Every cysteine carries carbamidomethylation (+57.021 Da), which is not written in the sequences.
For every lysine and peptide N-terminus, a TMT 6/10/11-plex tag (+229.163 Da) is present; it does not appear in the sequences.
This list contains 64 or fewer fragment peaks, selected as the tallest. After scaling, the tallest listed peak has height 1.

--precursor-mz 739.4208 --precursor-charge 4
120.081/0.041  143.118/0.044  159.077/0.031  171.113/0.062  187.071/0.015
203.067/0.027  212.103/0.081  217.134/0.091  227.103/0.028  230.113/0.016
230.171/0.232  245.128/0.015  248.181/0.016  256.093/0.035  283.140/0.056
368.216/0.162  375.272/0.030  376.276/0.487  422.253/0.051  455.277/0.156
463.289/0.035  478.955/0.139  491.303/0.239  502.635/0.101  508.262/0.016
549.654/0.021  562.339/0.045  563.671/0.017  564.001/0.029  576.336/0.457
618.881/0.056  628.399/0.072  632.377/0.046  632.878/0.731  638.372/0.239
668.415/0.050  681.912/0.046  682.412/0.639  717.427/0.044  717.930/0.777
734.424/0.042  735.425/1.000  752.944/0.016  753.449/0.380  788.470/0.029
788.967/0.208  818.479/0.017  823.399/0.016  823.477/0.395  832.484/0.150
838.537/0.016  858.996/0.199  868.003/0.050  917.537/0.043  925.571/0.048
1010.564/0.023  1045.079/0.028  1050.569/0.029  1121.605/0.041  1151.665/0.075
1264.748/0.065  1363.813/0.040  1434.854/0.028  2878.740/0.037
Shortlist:
* RIEPLSPELVAAASAVADSLPFDK - secure, 99%
Mods: only the fixed ones
Molecular formula: C128[13C]8H222N30[15N]2O40
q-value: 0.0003
Measured neutral mass: 2953.654 Da
Interpreted peaks: Imm-F 120.081 | VA-CO internal 143.118 | AS internal 159.077 | VA internal 171.113 | AD internal 187.071 | DS internal 203.067 | AAS-H2O internal 212.103 | PF-CO internal 217.134 | EP internal 227.103 | AAS internal 230.113 | cleaved tag 230.171 | PF internal 245.128 | y4++ 368.216 | y1 376.276 | b6++ 463.289 | y2 491.303 | b8++ 576.336 | b3 628.399 | b9++ 632.878 | y3 638.372 | b10++ 682.412 | b11++ 717.930 | y4 735.425 | b12++ 753.449 | b13++ 788.967 | b14-H2O++ 823.477 | b14++ 832.484 | b5 838.537 | b15-H2O++ 858.996 | b15++ 868.003 | b16++ 917.537 | b6 925.571 | b18++ 1010.564 | b19-H2O++ 1045.079 | y7 1050.569 | y8 1121.605 | b8 1151.665 | b9 1264.748 | b10 1363.813 | b11 1434.854

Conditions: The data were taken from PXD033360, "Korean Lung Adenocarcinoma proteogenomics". The specimen is from Homo sapiens. Sample details: material: lung tissue; clinical group: never-smoker lung adenocarcinoma without EGFR or ALK alteration; extract: tryptic peptides, high-pH reversed-phase fraction, global proteome; fraction: 6. Enzyme used for proteolysis: trypsin. MS2 spectra: HCD, acquired on Q Exactive.